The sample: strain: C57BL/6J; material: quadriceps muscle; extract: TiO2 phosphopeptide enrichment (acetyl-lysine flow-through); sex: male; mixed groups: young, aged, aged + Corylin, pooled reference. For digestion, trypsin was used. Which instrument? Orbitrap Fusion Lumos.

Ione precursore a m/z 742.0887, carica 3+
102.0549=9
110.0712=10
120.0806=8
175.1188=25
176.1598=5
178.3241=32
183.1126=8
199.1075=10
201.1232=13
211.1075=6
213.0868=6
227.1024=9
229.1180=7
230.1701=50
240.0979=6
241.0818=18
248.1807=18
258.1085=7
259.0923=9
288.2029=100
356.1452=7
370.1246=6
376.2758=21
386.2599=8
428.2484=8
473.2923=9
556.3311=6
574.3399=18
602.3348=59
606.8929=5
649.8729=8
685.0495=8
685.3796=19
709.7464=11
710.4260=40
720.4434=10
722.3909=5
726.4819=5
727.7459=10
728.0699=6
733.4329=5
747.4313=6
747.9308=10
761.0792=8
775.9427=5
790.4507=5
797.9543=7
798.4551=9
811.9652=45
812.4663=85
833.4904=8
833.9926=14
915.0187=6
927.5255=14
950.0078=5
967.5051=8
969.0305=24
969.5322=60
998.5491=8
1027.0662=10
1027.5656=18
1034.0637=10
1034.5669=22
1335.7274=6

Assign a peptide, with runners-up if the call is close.
(tmt)-GVSEPREIVTPVTVQDLR
Match probability: 0.99

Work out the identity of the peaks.
ion	m/z
immonium E	102.0549
y1	175.1188
int. VT-H2O	183.1126
int. TP	199.1075
int. VT	201.1232
int. EP	227.1024
int. DL	229.1180
cleaved tag	230.1701
y2	288.2029
b2	386.2599
b6++	428.2484
b3	473.2923
a4	574.3399
b4	602.3348
b12++	747.4313
b12++ isotope	747.9308
b13++	797.9543
b13++ isotope	798.4551
y14++	811.9652
y7-H2O	812.4663
y8	927.5255
b7-NH3	967.5051
b16++	969.0305
y17++	969.5322

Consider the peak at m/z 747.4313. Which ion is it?
Assignment for m/z 747.4313: b12++, i.e. the first 12 residues (GVSEPREIVTPV), charge 2+.

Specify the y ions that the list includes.
y1, y2, y8, y14 and y17.